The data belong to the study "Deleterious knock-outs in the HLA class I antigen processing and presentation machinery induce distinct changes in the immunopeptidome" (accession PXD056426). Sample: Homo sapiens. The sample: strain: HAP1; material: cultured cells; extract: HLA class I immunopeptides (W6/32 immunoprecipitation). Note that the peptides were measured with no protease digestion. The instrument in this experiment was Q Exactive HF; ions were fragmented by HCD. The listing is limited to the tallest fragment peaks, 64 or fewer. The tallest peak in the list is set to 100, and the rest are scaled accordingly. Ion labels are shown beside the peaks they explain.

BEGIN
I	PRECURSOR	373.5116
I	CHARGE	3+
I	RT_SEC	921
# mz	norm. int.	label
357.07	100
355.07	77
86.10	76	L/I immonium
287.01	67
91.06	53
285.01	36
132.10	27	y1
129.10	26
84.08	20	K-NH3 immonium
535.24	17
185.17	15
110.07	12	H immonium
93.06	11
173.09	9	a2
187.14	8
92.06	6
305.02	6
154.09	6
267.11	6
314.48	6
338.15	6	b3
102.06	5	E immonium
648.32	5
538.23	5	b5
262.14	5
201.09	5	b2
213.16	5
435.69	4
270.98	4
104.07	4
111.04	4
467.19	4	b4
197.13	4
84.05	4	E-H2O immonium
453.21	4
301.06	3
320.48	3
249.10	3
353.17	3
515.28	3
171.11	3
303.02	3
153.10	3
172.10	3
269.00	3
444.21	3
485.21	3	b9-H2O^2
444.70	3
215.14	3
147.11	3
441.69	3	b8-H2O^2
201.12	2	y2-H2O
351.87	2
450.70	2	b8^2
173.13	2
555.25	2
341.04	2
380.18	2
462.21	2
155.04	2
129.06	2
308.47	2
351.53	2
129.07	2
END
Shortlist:
1. AEHEAKM[+15.9949]SSL (prob. 99%)
Mods: oxidation on M7
Theoretical neutral mass: 1117.5074 Da
Precursor error: +5.0 ppm
Matched intensity: 25%
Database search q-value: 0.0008
Taxon: Homo sapiens
Measured neutral mass: 1117.513 Da